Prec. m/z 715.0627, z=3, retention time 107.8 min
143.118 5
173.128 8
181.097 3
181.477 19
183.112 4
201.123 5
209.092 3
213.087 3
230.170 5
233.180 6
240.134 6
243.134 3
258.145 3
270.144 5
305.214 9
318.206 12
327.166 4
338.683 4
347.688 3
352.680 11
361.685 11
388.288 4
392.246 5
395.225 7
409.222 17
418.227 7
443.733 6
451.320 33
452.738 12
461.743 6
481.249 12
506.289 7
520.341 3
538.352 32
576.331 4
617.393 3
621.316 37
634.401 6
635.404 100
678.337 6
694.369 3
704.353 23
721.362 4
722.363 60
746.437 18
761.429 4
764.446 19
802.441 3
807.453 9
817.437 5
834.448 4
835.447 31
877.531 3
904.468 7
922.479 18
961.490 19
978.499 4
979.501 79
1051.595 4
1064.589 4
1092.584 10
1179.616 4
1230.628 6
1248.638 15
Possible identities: {"[+304.2071]-SNDTLSGISSIEPSK[+304.2071]": "very strong, 99%"}
PTMs: a TMTpro tag on the N-terminus and a TMTpro tag on K15; Calculated mass: 2142.1665 Da; Mass error: -0.1 ppm; Intensity explained: 76%; Cleavages seen: 14 of 14; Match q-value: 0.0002; Stretches of unproven order: none
Annotated peaks: 451.320 -> y1+ | 538.352 -> y2+ | 635.404 -> y3+ | 318.206 -> y3++ | 764.446 -> y4+ | 877.531 -> y5+ | 1051.595 -> y7+ | 392.246 -> b1+ | 506.289 -> b2+ | 621.316 -> b3+ | 722.363 -> b4+ | 835.447 -> b5+ | 922.479 -> b6+ | 979.501 -> b7+ | 1092.584 -> b8+ | 1179.616 -> b9+ | 520.341 -> y2-H2O+ | 617.393 -> y3-H2O+ | 746.437 -> y4-H2O+ | 704.353 -> b4-H2O+ | 817.437 -> b5-H2O+ | 904.468 -> b6-H2O+ | 961.490 -> b7-H2O+ | 1248.638 -> b10-H2O+ | 694.369 -> a4+ | 807.453 -> a5+ | 1064.589 -> a8+ | 173.128 -> internal LS-CO | 183.112 -> internal LS-H2O | 201.123 -> internal LS | 240.134 -> internal LSG-H2O | 243.134 -> internal IE | 258.145 -> internal LSG | 305.214 -> tag ion

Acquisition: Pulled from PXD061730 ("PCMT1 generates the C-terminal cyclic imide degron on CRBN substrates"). Species listed for the study: Homo sapiens and Mus musculus. Proteins were cut into peptides with trypsin. The fragmentation method was HCD, and the measurements were made on Orbitrap Eclipse.